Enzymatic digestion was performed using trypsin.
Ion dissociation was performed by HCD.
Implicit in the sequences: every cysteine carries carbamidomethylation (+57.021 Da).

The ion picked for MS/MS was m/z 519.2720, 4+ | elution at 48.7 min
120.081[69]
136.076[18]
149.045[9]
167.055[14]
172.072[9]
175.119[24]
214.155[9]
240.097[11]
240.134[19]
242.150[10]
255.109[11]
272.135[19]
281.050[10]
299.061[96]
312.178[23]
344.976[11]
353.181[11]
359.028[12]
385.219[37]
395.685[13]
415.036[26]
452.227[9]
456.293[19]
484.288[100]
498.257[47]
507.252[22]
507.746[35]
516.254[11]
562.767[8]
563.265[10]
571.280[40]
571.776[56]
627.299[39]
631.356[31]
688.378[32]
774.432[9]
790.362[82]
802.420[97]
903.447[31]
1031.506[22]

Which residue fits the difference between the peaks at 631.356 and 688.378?
The gap equals 57.022 and corresponds to glycine (G), which has a residue mass of 57.021.

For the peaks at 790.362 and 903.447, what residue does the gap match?
A difference of 113.085 is observed; it matches leucine or isoleucine (L/I), residue mass 113.084.

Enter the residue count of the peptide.
Length: 16 residues.

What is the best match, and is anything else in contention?
* DRIVFGNIQQIYEWHR: 99%

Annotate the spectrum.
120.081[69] immonium F
136.076[18] immonium Y
149.045[9] unknown
167.055[14] unknown
172.072[9] internal GN
175.119[24] y1
214.155[9] internal IQ-28
240.097[11] unknown
240.134[19] unknown
242.150[10] internal IQ
255.109[11] b2-17
272.135[19] b2
281.050[10] unknown
299.061[96] unknown
312.178[23] y2
344.976[11] unknown
353.181[11] unknown
359.028[12] unknown
385.219[37] b3
395.685[13] y5^2+
415.036[26] unknown
452.227[9] y6^2+
456.293[19] a4
484.288[100] b4
498.257[47] y3
507.252[22] y7-18^2+
507.746[35] y7-17^2+
516.254[11] y7^2+
562.767[8] unknown
563.265[10] unknown
571.280[40] y8-18^2+
571.776[56] y8-17^2+
627.299[39] y4
631.356[31] b5
688.378[32] b6
774.432[9] unknown
790.362[82] y5
802.420[97] b7
903.447[31] y6
1031.506[22] y7

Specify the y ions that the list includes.
y1, y2, y3, y4, y5, y6 and y7.